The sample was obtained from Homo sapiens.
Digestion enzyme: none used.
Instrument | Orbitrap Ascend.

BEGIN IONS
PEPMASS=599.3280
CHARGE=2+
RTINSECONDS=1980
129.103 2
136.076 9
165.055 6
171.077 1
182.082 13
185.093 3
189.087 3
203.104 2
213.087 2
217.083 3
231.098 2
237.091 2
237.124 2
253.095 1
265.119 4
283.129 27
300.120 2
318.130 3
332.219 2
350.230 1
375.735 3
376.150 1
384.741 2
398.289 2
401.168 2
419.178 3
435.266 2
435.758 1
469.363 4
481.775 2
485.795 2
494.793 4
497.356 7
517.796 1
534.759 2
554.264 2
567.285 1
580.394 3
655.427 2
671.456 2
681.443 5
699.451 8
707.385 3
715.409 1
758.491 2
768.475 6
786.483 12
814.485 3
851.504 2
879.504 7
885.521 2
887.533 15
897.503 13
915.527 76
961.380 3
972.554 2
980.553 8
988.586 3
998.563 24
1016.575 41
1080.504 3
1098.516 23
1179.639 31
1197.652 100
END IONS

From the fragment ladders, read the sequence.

Charge 2+ and m/z 599.3280 put the neutral mass of the precursor at 1196.641 Da.

b series read N-terminus first; origin at a proton (1.007):
b 398.289: +397.282 = a gap (residues unknown)
b 497.356: +99.067 = V
b 699.451: +202.095 = possibly A + M, or C + V, or T + T
b 786.483: +87.032 = S
b 915.527: +129.044 = E
b 1016.575: +101.048 = T
Step from the final b ion to the whole peptide (MH+ - H2O): 163.06 = Y

Sequence with mass gaps: <gap 397.282>V<gap 202.095>SETY.

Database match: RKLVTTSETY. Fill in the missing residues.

- RKL: calculated 397.280, observed 397.282
- TT: calculated 202.095, observed 202.095
Calculated mass 1196.640 Da; observed 1196.641 Da.

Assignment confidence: firm
Marked peaks:
- parent, 1197.652
- b8, 915.527
- b9, 1016.575
- y2, 283.129
- b9-18, 998.563
- a8, 887.533
- y1, 182.082
- b7, 786.483
- imm Y, 136.076
- b6, 699.451
- b4, 497.356
- b7-18, 768.475
- b6-18, 681.443
- a4, 469.363
- y2-18, 265.119
- a9, 988.586
- int(TSE), 318.130
- b5-18, 580.394
- int(SE), 217.083
- int(TTSE), 419.178
- int(TT-18), 185.093
- int(TS), 189.087
- b7-18(2+), 384.741
- b3, 398.289
- int(ET), 231.098
- int(TT), 203.104
- a6, 671.456
- int(ET-18), 213.087
- int(TSE-18), 300.120
- a7, 758.491
- b6(2+), 350.230
- int(TS-18), 171.077